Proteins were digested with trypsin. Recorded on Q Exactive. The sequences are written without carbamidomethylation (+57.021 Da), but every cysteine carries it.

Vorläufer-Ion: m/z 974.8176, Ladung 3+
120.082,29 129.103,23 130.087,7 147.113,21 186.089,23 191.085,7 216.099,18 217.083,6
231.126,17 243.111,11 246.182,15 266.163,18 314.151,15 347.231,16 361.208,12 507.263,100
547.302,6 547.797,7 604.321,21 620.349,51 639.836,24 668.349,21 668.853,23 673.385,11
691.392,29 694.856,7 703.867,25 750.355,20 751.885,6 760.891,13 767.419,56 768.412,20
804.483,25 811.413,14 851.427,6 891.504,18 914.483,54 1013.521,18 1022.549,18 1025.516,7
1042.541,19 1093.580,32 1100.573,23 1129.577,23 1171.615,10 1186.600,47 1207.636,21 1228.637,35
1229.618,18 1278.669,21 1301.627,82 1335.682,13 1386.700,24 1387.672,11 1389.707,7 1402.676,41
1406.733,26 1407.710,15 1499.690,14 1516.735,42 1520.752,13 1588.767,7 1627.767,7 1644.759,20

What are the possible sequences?
KHTGPGILSMANAGANTN[+0.9840]GSQFFICTVK
Match confidence: 0.99
Other possibilities: n/a

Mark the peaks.
120.08	immonium F
129.10	y1-H2O
130.09	y1-NH3
147.11	y1
186.09	int. AN
216.10	int. NT
217.08	int. TN[+0.9840]
243.11	int. NAG
246.18	y2
266.16	b2
347.23	y3
507.26	y4
547.30	b11²⁺
604.32	b12²⁺
620.35	y5
639.84	b13²⁺
668.35	b14²⁺
668.85	b14²⁺ 13C
673.39	b7-H2O
691.39	b7
694.86	b15-H2O²⁺
703.87	b15²⁺
750.36	y13-NH3²⁺
751.89	b16-H2O²⁺
760.89	b16²⁺
767.42	y6
804.48	b8
811.41	b17²⁺
891.50	b9
914.48	y7
1022.55	b10
1025.52	y8-NH3
1042.54	y8
1093.58	b11
1129.58	y9
1186.60	y10
1207.64	b12
1278.67	b13
1301.63	y11
1335.68	b14
1389.71	b15-NH3
1402.68	y12
1406.73	b15
1499.69	y13-NH3
1516.74	y13
1520.75	b16
1627.77	y15-NH3
1644.76	y15

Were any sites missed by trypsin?
1 missed: after K1.

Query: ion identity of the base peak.
It is y4 at m/z 507.263: the last 4 residues (CTVK), charge 1+.

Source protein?
Peptidyl-prolyl cis-trans isomerase CYP19-2 (CYP19-2, Q9SKQ0), residues 99 to 126 (shared; other genes: 2).

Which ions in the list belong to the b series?
b2, b7, b8, b9, b10, b11, b12, b13, b14, b15, b16 and b17.